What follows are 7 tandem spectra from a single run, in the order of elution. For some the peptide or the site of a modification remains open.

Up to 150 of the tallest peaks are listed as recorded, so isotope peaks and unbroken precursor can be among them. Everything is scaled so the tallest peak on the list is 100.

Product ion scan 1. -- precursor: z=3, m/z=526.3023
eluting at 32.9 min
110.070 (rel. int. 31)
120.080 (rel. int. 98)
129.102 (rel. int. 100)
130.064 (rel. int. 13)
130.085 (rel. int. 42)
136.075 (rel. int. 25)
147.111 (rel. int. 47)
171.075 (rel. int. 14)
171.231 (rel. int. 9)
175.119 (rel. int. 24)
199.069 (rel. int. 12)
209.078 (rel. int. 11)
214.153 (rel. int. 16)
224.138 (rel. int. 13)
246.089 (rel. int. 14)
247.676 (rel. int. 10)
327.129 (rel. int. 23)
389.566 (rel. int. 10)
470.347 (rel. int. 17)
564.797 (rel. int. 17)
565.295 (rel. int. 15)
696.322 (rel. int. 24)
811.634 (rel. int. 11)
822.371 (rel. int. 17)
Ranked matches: no confident match
Precursor neutral mass: 1575.885 Da

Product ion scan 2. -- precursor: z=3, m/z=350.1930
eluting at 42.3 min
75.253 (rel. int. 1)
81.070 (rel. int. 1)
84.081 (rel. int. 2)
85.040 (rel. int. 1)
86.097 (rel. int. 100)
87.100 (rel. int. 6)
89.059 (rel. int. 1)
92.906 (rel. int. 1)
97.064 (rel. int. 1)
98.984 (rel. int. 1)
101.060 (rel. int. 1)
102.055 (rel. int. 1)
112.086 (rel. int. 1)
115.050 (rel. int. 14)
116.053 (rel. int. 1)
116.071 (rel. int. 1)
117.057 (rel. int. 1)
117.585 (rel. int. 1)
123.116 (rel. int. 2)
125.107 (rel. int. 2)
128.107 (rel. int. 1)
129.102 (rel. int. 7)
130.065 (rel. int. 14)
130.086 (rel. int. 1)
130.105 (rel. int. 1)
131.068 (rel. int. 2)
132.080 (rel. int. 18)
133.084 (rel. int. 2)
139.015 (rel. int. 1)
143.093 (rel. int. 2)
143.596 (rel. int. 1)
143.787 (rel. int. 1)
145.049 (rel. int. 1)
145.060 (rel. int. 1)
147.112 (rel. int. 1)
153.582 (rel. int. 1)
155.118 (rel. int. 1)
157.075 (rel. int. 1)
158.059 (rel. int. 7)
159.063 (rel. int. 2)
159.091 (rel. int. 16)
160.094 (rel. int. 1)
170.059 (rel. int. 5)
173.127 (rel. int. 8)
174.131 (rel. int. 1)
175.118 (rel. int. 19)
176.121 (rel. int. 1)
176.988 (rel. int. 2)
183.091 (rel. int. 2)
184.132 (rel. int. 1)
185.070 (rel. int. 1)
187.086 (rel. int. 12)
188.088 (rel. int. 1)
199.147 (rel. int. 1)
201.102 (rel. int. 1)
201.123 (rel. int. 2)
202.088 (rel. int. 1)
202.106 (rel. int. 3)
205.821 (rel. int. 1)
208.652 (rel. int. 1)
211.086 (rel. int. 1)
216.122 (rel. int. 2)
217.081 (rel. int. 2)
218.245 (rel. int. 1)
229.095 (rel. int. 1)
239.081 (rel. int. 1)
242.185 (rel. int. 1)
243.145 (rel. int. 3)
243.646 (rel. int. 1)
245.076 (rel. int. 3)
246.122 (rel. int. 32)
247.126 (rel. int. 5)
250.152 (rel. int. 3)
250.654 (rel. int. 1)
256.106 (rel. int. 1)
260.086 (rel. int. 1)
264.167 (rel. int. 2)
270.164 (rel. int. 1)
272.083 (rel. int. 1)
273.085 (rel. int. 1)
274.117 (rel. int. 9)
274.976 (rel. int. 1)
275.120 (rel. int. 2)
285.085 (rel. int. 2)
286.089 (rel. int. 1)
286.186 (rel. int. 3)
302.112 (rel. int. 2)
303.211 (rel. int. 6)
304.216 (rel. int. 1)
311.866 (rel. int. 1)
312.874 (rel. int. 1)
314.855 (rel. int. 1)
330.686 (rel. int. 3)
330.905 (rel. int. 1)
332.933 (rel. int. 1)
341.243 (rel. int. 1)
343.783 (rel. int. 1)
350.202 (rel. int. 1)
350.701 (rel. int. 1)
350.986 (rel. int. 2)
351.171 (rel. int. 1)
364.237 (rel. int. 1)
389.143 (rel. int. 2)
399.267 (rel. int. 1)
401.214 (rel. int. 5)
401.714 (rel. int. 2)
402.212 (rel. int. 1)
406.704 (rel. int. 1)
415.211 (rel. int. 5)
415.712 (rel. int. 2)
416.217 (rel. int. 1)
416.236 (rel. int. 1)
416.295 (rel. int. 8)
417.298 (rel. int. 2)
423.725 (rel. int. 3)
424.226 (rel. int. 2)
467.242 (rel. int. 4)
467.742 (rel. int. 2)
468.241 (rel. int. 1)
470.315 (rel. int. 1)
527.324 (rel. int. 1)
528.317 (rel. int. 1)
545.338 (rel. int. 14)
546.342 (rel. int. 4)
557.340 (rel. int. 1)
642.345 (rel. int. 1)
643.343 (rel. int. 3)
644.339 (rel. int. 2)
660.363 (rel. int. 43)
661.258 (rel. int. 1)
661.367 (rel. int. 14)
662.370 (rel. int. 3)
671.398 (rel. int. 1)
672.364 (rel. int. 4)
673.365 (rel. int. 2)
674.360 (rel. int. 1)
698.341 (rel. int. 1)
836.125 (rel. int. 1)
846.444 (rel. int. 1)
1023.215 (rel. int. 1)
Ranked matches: no reliable match
Precursor neutral mass: 1047.557 Da

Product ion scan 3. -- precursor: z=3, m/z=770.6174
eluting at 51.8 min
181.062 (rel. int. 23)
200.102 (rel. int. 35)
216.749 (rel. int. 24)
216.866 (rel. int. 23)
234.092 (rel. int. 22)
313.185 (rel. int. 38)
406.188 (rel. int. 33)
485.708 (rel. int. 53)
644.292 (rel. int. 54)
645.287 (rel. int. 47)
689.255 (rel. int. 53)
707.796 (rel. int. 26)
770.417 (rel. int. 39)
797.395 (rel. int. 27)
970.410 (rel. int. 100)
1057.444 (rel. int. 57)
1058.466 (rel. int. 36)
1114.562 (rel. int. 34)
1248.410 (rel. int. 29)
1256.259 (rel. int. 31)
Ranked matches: unidentified
Precursor neutral mass: 2308.830 Da

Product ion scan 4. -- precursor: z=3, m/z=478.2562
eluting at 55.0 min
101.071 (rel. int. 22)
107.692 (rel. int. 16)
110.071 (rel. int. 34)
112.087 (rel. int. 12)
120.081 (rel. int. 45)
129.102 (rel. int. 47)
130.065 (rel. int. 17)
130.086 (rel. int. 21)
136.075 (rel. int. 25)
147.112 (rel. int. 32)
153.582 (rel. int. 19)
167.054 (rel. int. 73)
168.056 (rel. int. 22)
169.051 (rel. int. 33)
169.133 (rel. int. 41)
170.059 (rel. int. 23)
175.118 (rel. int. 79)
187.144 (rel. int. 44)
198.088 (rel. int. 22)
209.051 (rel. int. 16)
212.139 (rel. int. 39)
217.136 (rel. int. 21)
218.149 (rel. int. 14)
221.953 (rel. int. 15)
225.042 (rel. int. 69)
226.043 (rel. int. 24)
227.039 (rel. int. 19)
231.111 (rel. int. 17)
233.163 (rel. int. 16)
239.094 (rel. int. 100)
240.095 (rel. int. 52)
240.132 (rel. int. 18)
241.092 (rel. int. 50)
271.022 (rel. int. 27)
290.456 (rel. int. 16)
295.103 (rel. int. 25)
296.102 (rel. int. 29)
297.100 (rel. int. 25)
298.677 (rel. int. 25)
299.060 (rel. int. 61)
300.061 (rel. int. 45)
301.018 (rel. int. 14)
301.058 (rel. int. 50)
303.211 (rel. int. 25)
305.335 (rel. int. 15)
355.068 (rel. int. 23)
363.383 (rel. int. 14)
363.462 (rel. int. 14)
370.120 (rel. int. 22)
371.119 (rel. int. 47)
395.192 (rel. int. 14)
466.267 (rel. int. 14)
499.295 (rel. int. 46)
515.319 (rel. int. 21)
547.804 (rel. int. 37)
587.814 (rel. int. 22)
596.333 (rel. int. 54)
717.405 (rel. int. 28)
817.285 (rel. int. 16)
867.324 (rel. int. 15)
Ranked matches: unidentified
Precursor neutral mass: 1431.747 Da

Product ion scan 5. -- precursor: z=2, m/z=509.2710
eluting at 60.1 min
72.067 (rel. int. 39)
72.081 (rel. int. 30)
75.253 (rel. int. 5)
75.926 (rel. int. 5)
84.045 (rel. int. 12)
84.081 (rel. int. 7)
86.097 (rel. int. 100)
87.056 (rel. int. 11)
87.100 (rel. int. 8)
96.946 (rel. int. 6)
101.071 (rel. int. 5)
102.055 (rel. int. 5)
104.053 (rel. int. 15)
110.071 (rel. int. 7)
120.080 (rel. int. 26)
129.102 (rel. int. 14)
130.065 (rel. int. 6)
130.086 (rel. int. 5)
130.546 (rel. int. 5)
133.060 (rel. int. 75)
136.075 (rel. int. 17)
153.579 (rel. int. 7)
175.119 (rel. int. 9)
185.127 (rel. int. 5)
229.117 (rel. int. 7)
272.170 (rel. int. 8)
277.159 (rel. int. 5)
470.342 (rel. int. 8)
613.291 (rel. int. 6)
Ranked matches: unassigned
Precursor neutral mass: 1016.527 Da

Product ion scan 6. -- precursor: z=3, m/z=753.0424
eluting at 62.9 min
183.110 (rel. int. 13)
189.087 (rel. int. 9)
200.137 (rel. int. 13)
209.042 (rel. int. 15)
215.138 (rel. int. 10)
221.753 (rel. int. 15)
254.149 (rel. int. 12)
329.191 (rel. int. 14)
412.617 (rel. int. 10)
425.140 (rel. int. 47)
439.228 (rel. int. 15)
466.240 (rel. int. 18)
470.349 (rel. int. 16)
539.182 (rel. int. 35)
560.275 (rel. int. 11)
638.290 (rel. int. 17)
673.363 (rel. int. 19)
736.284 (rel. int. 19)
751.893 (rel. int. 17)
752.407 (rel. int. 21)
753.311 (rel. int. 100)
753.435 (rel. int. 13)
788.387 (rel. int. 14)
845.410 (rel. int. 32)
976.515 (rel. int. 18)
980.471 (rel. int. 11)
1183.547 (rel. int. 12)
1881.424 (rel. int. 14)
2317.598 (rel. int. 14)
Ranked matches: not identified
Precursor neutral mass: 2256.105 Da

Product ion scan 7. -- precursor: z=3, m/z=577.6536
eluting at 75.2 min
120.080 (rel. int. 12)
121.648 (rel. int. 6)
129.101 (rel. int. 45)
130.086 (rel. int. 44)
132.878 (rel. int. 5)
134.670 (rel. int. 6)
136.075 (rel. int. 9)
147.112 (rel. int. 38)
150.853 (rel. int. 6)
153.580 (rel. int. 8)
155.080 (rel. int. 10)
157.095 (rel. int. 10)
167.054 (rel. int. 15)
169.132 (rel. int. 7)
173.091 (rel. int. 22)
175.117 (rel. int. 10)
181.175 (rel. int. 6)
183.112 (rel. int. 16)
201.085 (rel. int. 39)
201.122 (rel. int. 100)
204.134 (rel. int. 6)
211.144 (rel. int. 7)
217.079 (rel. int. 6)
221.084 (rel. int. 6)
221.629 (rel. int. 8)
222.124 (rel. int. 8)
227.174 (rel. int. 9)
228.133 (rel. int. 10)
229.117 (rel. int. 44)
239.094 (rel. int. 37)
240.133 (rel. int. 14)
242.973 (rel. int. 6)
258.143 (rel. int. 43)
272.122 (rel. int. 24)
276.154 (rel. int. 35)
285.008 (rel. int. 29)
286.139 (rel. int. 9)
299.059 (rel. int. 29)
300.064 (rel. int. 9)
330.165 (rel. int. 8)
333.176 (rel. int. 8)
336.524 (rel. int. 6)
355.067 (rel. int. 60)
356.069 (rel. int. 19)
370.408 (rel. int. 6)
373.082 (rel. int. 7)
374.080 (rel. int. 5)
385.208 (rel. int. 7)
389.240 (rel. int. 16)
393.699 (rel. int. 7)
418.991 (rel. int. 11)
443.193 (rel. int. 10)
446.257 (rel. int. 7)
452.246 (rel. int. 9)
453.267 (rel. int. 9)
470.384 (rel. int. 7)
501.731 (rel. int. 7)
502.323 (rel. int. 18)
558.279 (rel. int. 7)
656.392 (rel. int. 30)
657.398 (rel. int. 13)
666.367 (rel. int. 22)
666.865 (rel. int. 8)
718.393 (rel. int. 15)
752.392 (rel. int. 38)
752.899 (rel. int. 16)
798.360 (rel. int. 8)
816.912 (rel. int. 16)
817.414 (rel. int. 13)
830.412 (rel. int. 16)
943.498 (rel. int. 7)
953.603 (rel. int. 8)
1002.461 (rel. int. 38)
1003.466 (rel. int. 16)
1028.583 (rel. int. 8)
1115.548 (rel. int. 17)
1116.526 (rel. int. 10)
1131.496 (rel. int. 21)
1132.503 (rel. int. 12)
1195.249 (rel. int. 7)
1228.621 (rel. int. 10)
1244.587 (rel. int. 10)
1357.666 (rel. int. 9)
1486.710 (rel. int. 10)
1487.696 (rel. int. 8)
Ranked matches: unassigned
Precursor neutral mass: 1729.939 Da

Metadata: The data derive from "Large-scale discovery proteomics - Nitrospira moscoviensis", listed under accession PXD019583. The sample was obtained from Nitrospira moscoviensis. Conditions of this sample: run type: fraction series; strain: M-1; genome: NZ_CP011801.1; material: cells; medium: NOB mineral salts medium with nitrite; setting: membrane bioreactor, steady state; extract: soluble protein fraction, high pH reversed-phase fractionated; fraction: high pH fraction 5. Protein digestion was performed with trypsin. The measurements were made on Q Exactive.